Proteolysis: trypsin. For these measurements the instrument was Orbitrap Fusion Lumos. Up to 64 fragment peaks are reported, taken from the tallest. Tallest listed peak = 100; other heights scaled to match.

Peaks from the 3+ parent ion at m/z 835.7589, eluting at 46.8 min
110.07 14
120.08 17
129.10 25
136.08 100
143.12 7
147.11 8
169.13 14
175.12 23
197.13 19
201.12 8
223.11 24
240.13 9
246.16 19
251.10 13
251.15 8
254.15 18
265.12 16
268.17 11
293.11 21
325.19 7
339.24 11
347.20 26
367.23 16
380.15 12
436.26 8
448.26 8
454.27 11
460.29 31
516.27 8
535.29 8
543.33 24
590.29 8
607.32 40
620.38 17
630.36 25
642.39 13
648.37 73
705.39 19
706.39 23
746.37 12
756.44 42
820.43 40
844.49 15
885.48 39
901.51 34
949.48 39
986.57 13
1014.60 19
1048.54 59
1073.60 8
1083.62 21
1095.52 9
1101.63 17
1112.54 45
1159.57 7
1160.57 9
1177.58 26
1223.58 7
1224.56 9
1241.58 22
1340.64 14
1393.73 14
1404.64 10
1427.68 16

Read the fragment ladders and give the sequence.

The neutral mass is 2504.255 Da for the 3+ precursor at m/z 835.7589.

Reading the y ions from the C-terminus, with water plus a proton (19.018) as the start:
y1 175.12: +156.10 = R
y2 246.16: +71.04 = A
y3 347.20: +101.04 = T
y4 460.29: +113.09 = L/I
y5 607.32: +147.03 = M(+15.99)
y6 706.39: +99.07 = V
y7 820.43: +114.04 = N
y8 949.48: +129.05 = E
y9 1112.54: +163.06 = Y
y10 1241.58: +129.04 = E
y11 1404.64: +163.06 = Y
From: last y ion; to: whole peptide (MH+); difference: 1100.62 = an unread stretch

b series, read from the N-terminus, starting from a proton (1.007):
b ion 448.26: +447.25 = an unread stretch
b ion 535.29: +87.03 = S
b ion 648.37: +113.08 = L/I
b ion 844.49: +196.12 = a mass that would fit P + V
b ion 901.51: +57.02 = G
b ion 1014.60: +113.09 = L/I
b ion 1101.63: +87.03 = S
b ion 1393.73: +292.10 = a mass that would fit E + Y

What the steps support is [447.25]SL[196.12]GLSYEYENVM[Oxidation]LTAR; they leave the rest open. L stands for leucine or isoleucine, which have the same mass.

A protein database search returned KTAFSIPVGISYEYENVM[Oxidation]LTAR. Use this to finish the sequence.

The gap of 447.25 is KTAF, calculated 447.248.
The gap of 196.12 is PV, calculated 196.121.
The whole peptide comes to 2504.262 Da, against 2504.255 measured.

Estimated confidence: 0.99
Fragment assignments: 175.12 is y1, 246.16 is y2, 347.20 is y3, 460.29 is y4, 607.32 is y5, 706.39 is y6, 820.43 is y7, 949.48 is y8, 1112.54 is y9, 1241.58 is y10, 1404.64 is y11, 448.26 is b4, 535.29 is b5, 648.37 is b6, 844.49 is b8, 901.51 is b9, 1014.60 is b10, 1101.63 is b11, 1393.73 is b13, 543.33 is y5-CH4SO, 642.39 is y6-CH4SO, 756.44 is y7-CH4SO, 885.48 is y8-CH4SO, 1048.54 is y9-CH4SO, 1095.52 is y9-NH3, 1177.58 is y10-CH4SO, 1223.58 is y10-H2O, 1224.56 is y10-NH3, 1340.64 is y11-CH4SO, 1427.68 is y12-CH4SO, 630.36 is b6-H2O, 1083.62 is b11-H2O, 620.38 is a6, 169.13 is internal-PV-CO, 197.13 is internal-PV, 201.12 is internal-SI, 223.11 is internal-SY-CO, 251.10 is internal-SY, 254.15 is internal-PVG, 265.12 is internal-YE-CO, 293.11 is internal-YE, 367.23 is internal-IPVG, 380.15 is internal-SYE, 454.27 is internal-PVGIS, 120.08 is imm(F), 136.08 is imm(Y)